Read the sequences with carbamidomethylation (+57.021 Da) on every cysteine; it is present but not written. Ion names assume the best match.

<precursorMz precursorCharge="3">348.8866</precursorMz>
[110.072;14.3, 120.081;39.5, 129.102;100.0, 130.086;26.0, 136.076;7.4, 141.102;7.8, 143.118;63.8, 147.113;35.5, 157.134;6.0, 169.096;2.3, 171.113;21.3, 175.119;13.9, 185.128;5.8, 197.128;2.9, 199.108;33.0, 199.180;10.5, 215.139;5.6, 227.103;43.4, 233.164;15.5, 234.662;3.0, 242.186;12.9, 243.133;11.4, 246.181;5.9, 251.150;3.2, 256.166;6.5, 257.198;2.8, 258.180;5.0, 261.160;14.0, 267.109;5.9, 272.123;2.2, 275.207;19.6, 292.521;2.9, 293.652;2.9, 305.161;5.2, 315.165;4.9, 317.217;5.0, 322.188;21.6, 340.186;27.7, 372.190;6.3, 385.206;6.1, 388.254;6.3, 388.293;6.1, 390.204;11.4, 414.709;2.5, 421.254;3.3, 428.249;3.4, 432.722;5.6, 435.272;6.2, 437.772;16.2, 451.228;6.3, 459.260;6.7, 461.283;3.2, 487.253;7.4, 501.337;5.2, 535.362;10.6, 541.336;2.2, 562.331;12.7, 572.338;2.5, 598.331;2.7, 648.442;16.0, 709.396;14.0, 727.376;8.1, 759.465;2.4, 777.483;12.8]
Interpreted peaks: 147.113 y1+ | 275.207 y2+ | 388.293 y3+ | 535.362 y4+ | 648.442 y5+ | 777.483 y6+ | 437.772 y7++ | 171.113 b2+ | 129.102 y1-H2O+ | 130.086 y1-NH3+ | 257.198 y2-H2O+ | 258.180 y2-NH3+ | 759.465 y6-H2O+ | 143.118 a2+ | 340.186 int PEL | 372.190 int ELF-H2O | 390.204 int ELF | 487.253 int PELF | 120.081 imm. F
Interpretation: VAPELFLKK, 0.99
Calculated monoisotopic mass: 1043.6379 Da
Explained intensity: 54%
Species: Neurospora crassa
Neutral mass: 1043.638 Da

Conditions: Organism of origin: Neurospora crassa. Sample details: strain: FGSC 2489; genotype: wild type; medium: Vogel's salts, pre-grown on 2% sucrose; treatment: glucomannodextrins; dose: 2 mM; time: 2 minute. Cleavage enzyme: trypsin. Analysis was carried out on Q Exactive.